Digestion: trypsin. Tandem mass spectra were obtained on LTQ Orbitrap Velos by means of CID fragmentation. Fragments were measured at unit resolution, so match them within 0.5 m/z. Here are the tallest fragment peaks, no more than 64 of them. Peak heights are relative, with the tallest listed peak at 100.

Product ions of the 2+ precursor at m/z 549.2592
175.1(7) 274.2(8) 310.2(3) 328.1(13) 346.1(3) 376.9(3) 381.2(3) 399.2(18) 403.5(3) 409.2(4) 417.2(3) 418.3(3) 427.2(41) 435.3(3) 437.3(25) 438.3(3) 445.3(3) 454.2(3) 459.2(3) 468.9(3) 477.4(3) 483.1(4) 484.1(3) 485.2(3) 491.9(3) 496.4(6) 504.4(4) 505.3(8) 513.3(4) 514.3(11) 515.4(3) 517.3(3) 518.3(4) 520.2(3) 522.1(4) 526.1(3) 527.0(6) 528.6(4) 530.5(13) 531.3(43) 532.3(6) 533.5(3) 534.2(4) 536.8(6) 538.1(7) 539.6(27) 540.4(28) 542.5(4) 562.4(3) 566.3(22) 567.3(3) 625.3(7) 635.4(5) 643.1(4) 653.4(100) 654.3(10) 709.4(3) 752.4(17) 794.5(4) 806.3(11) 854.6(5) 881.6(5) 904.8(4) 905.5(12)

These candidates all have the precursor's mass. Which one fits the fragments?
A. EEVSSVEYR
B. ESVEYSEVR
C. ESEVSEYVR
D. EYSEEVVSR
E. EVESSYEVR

C, that is, ESEVSEYVR. Matched b and y fragment ions: 6 for A, 7 for B, 12 for C, 3 for D and 9 for E.

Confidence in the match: 0.99
Ions assigned: y5 (653.4), b4-H2O (427.2), precursor-H2O 2+ (540.4), y3 (437.3), y4 (566.3), y6 (752.4), b3-H2O (328.1), b8-H2O (905.5), b5-H2O (514.3), b7-H2O (806.3), y5 M+1 (654.3), y2 (274.2), b5 (532.3), y5-H2O (635.4), b5-H2O M+1 (515.4), a4 (417.2), b3 (346.1), b4 (445.3), y4 M+1 (567.3), y3 M+1 (438.3)